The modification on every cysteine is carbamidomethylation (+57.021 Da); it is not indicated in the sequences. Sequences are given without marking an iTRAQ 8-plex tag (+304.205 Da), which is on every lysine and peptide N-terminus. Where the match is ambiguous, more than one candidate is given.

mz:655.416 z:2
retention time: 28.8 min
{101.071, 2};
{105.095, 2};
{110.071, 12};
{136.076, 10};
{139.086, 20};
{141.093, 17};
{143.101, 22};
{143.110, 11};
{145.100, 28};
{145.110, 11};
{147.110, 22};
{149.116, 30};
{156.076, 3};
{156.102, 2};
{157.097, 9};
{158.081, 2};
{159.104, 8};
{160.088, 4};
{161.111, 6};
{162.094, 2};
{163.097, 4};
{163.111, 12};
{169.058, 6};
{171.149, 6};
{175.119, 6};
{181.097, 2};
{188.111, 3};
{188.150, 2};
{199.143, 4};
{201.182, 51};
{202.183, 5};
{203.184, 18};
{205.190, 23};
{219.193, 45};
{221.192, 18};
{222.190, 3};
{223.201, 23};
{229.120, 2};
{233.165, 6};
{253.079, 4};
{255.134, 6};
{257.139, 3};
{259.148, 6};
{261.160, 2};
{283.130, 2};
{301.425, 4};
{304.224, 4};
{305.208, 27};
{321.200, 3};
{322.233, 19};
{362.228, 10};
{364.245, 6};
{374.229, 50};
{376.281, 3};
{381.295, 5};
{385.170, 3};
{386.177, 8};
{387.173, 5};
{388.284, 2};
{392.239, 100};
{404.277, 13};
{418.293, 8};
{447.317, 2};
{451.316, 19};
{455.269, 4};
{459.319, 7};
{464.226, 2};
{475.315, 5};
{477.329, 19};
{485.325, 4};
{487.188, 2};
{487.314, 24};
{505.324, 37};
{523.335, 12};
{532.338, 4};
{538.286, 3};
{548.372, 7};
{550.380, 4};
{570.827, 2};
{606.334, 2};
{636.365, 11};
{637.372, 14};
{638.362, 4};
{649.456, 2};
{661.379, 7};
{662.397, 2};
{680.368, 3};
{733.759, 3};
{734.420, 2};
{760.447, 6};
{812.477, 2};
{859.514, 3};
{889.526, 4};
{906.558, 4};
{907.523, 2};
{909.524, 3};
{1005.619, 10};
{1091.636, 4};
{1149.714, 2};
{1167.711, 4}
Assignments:
376.281  a1
404.277  b1
451.316  y1
532.338  b3
550.380  y2
649.456  y3
661.379  b4
760.447  b5
859.514  b6
889.526  y6-NH3
906.558  y6
Proposed peptides:
#1 VGAEVVK [90%]
Explained intensity: 7% | Bonds covered: 5 of 6 | Organism: Penaeus vannamei | Stretches of unproven order: G2-A3

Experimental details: Sample from Penaeus vannamei. Recorded for this sample: material: hepatopancreas; treatment: white spot syndrome virus infection; time: 12 h post infection. The peptides result from digestion with trypsin. The mass spectrometer used for acquisition was Q Exactive HF.